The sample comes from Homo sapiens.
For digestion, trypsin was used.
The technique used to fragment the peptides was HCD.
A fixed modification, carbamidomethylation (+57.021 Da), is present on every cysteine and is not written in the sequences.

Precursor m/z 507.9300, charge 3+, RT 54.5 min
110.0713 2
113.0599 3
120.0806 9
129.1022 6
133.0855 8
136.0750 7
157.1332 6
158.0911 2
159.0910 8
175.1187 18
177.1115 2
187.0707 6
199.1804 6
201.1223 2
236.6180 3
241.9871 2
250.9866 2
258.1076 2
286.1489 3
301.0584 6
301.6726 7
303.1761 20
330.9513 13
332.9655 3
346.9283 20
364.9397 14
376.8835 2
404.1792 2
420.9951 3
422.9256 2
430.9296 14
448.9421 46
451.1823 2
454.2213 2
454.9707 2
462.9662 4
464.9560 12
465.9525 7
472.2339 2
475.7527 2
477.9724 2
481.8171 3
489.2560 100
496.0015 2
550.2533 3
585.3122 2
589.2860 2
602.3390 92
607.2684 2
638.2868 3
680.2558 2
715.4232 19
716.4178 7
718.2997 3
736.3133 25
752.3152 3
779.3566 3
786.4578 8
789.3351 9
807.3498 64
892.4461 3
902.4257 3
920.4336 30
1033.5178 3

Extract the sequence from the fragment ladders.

The precursor appears at m/z 507.9300 with charge 3+; its neutral mass is 1520.768 Da.

We read the y series from the C-terminus, starting from water plus a proton (19.018):
y1 175.1187: +156.1009 = R
y2 303.1761: +128.0574 = Q
y3 489.2560: +186.0799 = W
y4 602.3390: +113.0830 = L/I
y5 715.4232: +113.0842 = L/I
y6 786.4578: +71.0346 = A
MH+ minus the last y ion: 735.32 = an unread stretch

The b ions, taken from the N-terminus, build up from a proton (1.007):
b? 550.2533: +549.2460 = an unread stretch
b? 607.2684: +57.0151 = G
b? 736.3133: +129.0449 = E
b? 807.3498: +71.0365 = A
b? 920.4336: +113.0838 = L/I
b? 1033.5178: +113.0842 = L/I
Beyond the last b ion, up to the whole peptide (MH+, less water): 470.25 = an unread stretch

These singly charged ions give only part of the sequence: <gap 549.2460>GEALLWQR. L = Leu or Ile.

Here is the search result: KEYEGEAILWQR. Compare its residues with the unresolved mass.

Gap 549.2460 -> KEYE (549.243)
Calculated mass 1520.762 Da; observed 1520.768 Da.

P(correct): 0.90
Labelled peaks: imm Y (136.0750) | y1-NH3+ (158.0911) | imm W (159.0910) | y1+ (175.1187) | int. EG (187.0707) | y3-NH3++ (236.6180) | int. GEA (258.1076) | y2-NH3+ (286.1489) | y4++ (301.6726) | y2+ (303.1761) | b7++ (404.1792) | y3-NH3+ (472.2339) | y3+ (489.2560) | b4+ (550.2533) | y4-NH3+ (585.3122) | y4+ (602.3390) | b5+ (607.2684) | y5+ (715.4232) | b6-H2O+ (718.2997) | b6+ (736.3133) | a7+ (779.3566) | y6+ (786.4578) | b7-H2O+ (789.3351) | b7+ (807.3498) | b8-H2O+ (902.4257) | b8+ (920.4336) | b9+ (1033.5178)